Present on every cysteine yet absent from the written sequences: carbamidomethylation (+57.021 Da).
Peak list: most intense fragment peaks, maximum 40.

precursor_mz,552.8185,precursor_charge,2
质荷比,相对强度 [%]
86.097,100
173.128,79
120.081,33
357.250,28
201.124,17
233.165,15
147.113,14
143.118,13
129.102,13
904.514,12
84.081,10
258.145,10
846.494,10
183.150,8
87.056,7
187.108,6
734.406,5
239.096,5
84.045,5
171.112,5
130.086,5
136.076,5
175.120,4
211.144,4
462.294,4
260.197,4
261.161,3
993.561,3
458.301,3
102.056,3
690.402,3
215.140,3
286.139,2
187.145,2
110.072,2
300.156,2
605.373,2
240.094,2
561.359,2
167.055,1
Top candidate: SLGIEFTPIK (prob. 99%)
PTMs: none | Chemical formula: C52H85N11O15 | Calculated mass: 1103.6227 Da | Mass error: -0.2 ppm | Bond coverage: 7 of 9 | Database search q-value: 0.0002 | Neutral mass: 1103.622 Da
Fragment annotation:
86.10 → immonium L/I
173.13 → a2
120.08 → immonium F
357.25 → y3
201.12 → b2
147.11 → y1
143.12 → internal LG-CO
129.10 → y1-H2O
904.51 → y8
84.08 → immonium K-NH3
258.15 → b3
183.15 → internal PI-CO
734.41 → y6
84.05 → immonium E-H2O
171.11 → internal LG
130.09 → y1-NH3
211.14 → internal PI
260.20 → y2
458.30 → y4
102.06 → immonium E
300.16 → internal GIE

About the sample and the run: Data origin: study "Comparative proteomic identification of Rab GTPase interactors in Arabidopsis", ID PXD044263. The sample derives from Arabidopsis thaliana. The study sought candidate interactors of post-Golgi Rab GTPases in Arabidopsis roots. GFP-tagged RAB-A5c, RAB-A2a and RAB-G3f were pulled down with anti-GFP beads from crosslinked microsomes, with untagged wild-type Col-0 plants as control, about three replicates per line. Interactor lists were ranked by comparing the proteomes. Experimental condition: strain: Col-0; material: roots; treatment: naphthyl acetic acid; dose: 5 µM; time: 3 days after treatment (17 days growth); medium: 0.3x Murashige and Skoog, 1% sucrose, liquid; extract: anti-GFP co-immunoprecipitation of crosslinked microsomes. The digestion used trypsin. The spectra were recorded on Q Exactive.